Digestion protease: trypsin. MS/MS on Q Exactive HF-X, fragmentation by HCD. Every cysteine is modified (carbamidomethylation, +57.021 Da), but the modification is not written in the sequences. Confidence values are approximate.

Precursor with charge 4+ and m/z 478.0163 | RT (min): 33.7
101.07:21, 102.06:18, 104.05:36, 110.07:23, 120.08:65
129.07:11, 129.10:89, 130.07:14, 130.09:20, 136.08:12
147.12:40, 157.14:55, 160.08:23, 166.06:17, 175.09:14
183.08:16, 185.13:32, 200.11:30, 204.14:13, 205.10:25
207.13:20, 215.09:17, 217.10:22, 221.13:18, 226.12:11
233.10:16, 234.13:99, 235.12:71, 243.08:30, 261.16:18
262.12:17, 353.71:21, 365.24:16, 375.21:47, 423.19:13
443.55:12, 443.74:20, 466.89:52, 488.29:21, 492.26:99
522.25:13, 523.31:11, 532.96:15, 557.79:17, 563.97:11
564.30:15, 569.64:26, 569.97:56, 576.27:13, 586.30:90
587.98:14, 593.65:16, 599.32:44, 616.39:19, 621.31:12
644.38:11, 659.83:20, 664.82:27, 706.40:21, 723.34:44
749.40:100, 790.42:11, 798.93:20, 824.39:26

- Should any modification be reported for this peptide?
  No modifications to list.

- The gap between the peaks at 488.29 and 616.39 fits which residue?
  The observed gap, 128.10, agrees with the residue mass of lysine (K), 128.09.

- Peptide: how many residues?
  17 residues in total.

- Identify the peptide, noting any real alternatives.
  1) IAQANHTSVEELKNINK (99%)

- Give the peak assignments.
  y1+ (147.12); y2+ (261.16); y4+ (488.29); y5+ (616.39); y6++ (365.24); y14++ (798.93); y14+++ (532.96); y16+++ (599.32); b2+ (185.13); y1-H2O+ (129.10); y1-NH3+ (130.09); y14-NH3++ (790.42); a2+ (157.14); Q immonium (101.07); E immonium (102.06); H immonium (110.07)